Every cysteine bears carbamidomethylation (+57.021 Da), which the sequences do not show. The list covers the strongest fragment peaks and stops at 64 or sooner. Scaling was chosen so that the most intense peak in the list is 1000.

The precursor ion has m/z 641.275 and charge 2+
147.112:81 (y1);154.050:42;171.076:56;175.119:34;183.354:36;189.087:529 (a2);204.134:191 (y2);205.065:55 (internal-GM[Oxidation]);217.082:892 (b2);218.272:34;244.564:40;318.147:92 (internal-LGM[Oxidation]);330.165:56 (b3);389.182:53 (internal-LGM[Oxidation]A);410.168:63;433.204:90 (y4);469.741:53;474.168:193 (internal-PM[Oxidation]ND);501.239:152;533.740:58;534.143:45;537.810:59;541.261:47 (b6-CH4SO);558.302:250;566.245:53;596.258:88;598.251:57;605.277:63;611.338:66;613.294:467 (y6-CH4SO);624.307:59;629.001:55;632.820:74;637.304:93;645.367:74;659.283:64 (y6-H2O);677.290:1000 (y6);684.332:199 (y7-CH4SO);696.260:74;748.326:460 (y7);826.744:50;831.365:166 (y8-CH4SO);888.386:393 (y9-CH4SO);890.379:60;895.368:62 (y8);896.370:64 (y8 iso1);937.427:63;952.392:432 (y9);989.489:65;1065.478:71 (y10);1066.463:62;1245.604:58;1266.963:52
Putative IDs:
* SELGM[Oxidation]APM[Oxidation]NDGK [firm]
Formula: C50H84N14O21S2; Monoisotopic mass: 1280.5377 Da; Matched intensity: 73%; Backbone bonds with an ion: 8 of 11; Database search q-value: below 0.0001; Species: Bdellovibrio bacteriovorus; Precursor neutral mass: 1280.535 Da; Residues whose order the peaks leave open: S1-E2, P7-M8, N9-D10

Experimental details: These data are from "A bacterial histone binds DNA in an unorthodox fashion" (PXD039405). Recorded for this sample: organism: Bdellovibrio bacteriovorus; material: cells; extract: whole cell extract; method: Q Exactive, HCD, 120 min gradient. The peptides come from proteins digested with trypsin. Fragmentation was done with HCD.